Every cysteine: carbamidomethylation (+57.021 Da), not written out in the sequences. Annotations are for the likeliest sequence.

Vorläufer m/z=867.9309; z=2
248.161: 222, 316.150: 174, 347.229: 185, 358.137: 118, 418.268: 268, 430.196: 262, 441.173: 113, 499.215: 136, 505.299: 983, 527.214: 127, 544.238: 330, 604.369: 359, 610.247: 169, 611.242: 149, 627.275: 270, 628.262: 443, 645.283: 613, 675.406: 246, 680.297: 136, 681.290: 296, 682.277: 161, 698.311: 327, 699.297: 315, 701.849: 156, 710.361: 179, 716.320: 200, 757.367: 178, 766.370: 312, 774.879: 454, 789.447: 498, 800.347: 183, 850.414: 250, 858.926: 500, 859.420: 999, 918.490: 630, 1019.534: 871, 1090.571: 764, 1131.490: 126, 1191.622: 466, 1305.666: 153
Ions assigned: y2 (248.16), b3 (316.15), y3 (347.23), ENN internal (358.14), y4 (418.27), b4 (430.20), y5 (505.30), b5-NH3 (527.21), b5 (544.24), y6 (604.37), b6-H2O (627.28), b6-NH3 (628.26), b6 (645.28), y7 (675.41), b7-H2O (698.31), b7-NH3 (699.30), y14-NH3++ (701.85), y14++ (710.36), b7 (716.32), y15-NH3++ (766.37), y15++ (774.88), y8 (789.45), b8-NH3 (800.35), p-H2O++ (858.93), p-NH3++ (859.42), y9 (918.49), y10 (1019.53), y11 (1090.57), b11 (1131.49), y12 (1191.62), y13 (1305.67)
Best hit: SVENNTATENAVSAVTK
Estimated probability: 99%
Alternatives: nothing close
Precursor error: +2.3 ppm
Matched intensity: 88%
Bond coverage: 14 of 16
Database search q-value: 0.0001
Residues the ladder does not order: S1-V2, T16-K17

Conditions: Organism: Adineta vaga. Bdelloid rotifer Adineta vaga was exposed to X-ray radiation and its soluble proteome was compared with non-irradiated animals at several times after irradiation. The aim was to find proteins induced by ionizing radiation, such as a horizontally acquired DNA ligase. Experimental condition: material: whole animal soluble protein extract. The peptides come from proteins digested with trypsin. The mass spectrometer used for acquisition was timsTOF Pro.